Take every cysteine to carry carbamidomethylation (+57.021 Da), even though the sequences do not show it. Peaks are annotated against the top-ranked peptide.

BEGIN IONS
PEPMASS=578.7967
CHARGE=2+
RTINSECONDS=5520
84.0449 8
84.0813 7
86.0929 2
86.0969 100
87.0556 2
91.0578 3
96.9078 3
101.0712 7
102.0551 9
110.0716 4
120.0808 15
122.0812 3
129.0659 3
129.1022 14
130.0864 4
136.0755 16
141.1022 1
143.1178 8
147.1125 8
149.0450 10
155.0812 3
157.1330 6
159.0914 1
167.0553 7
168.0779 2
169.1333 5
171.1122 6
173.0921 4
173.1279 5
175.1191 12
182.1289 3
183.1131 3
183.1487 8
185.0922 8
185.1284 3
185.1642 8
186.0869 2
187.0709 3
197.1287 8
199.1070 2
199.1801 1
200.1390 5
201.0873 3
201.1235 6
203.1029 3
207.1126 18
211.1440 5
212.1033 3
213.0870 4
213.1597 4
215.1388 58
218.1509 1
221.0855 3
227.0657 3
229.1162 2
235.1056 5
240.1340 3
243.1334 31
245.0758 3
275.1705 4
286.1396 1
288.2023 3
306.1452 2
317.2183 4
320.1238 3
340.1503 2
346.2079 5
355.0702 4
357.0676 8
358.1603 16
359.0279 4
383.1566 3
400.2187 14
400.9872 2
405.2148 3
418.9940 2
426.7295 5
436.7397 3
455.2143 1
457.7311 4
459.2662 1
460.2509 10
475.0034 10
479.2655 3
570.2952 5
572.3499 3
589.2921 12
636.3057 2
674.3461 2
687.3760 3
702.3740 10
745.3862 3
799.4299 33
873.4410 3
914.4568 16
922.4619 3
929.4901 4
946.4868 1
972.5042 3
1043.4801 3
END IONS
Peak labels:
y1	147.1125
y2	218.1509
y3	275.1705
y4	346.2079
y5	460.2509
y6	589.2921
y7	702.3740
y8	799.4299
y8++	400.2187
y9	914.4568
y9++	457.7311
b2	243.1334
b3	358.1603
b4	455.2143
y1-H2O	129.1022
y1-NH3	130.0864
y2-H2O	200.1390
y2-NH3	201.1235
b3-H2O	340.1503
a2	215.1388
int(AG-CO)	101.0712
int(AG)	129.0659
int(PL-CO)	183.1487
int(DP-CO)	185.0922
int(NA)	186.0869
int(PL)	211.1440
int(DP)	213.0870
int(ED-H2O)	227.0657
int(ED)	245.0758
imm E-H2O	84.0449
imm K-NH3	84.0813
imm L/I	86.0969
imm N	87.0556
imm E	102.0551
Proposed peptide: LEDPLENAGAK
Assignment confidence: near certain, 99%
Mods: none
Calculated mass: 1155.5772 Da
Precursor mass error: +1.5 ppm
Cleavages seen: 9 of 10
Cleavage: one end was not made by the enzyme

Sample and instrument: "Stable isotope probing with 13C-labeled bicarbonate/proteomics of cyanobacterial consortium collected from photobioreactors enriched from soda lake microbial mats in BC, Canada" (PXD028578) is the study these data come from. Experimental condition: organism: cyanobacterial consortium (Candidatus Phormidium alkaliphilum with heterotrophic bacteria); material: cell pellet; treatment: 13C-bicarbonate (2% 13C); setting: stirred photobioreactor, 16:8 h light:dark. Peptides were generated by digestion with trypsin. Note that the data were acquired on Q Exactive with HCD fragmentation.